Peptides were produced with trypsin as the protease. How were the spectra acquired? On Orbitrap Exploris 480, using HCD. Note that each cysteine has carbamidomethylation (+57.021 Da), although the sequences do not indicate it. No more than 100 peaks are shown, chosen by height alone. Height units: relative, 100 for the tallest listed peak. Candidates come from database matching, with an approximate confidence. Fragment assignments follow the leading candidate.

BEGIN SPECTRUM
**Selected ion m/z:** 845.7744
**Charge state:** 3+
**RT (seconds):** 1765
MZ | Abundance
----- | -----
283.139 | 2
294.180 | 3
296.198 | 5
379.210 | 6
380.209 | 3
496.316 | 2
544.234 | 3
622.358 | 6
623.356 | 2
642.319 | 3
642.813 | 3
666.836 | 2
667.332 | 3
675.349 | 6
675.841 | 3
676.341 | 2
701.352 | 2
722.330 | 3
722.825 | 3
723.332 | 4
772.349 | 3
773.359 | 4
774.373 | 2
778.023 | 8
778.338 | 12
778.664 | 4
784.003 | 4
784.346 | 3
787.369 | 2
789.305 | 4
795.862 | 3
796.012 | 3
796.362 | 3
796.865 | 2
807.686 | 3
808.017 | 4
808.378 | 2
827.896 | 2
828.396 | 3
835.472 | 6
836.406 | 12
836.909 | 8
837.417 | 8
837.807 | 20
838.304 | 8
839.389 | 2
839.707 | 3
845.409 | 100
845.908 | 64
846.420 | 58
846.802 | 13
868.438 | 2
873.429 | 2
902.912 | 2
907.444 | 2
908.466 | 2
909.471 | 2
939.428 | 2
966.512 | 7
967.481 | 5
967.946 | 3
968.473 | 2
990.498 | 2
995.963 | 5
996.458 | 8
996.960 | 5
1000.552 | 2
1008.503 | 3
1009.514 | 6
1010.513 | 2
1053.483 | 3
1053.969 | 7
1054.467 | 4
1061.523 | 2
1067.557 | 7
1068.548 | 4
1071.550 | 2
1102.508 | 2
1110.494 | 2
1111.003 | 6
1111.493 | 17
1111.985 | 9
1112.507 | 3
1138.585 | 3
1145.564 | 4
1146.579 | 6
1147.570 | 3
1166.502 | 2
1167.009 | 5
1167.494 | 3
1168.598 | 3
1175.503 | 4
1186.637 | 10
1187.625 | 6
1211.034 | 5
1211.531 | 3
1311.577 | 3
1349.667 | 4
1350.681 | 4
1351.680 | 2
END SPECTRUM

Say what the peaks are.
294.180: y2 +FK | 622.358: y5 +SLQ | 835.472: y7 +NV | 966.512: y8 +M | 1067.557: y9 +T | 1138.585: y10 +A | 1349.667: y12 +PN | 675.349: y12++ | 868.438: y16++ | 1000.552: b10 | 1186.637: b12 +AD | 666.836: y12-NH3++ | 296.198: b3-H2O | 1168.598: b12-H2O | 283.139: internal-PNA | 623.356: y5 isotope | 667.332: y12-NH3++ isotope | 1350.681: y12 isotope | 1351.680: y12 2nd isotope

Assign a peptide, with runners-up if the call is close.
VTLTAADKLSADPNATMNVSLQFK
Probability correct: 0.99